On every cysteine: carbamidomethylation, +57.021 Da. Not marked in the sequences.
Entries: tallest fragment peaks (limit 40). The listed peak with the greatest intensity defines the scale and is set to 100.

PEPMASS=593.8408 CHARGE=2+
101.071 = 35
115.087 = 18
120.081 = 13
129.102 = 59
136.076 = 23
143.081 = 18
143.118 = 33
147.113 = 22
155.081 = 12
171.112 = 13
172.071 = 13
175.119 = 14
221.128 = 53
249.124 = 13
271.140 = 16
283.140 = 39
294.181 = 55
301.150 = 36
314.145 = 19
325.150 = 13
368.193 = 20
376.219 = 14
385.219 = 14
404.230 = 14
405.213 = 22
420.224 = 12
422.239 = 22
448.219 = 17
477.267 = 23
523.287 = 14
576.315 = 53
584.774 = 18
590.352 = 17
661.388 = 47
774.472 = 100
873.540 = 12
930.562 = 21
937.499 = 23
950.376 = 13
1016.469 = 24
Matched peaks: {"147.11": "y1", "376.22": "y3", "477.27": "y4", "590.35": "y5", "661.39": "y6", "774.47": "y7", "873.54": "y8", "930.56": "y9", "143.08": "b2", "314.15": "b4", "129.10": "y1-H2O", "115.09": "a2", "271.14": "int(NGV)", "101.07": "immonium Q"}
First choice: AANGVIAITTQK [0.99]
Modifications: none | Theoretical neutral mass: 1185.6717 Da | Precursor mass error: -3.9 ppm | Share of listed intensity explained: 41% | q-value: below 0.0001 | Order not shown by the fragments: T10-Q11

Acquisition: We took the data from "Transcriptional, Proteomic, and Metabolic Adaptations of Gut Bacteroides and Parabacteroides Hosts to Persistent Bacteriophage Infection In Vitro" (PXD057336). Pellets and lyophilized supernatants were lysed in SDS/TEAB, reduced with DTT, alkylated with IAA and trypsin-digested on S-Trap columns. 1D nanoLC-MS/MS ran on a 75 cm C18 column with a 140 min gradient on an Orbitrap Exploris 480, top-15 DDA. Enzyme: trypsin. Instrument: Orbitrap Exploris 480 (fragmentation by HCD).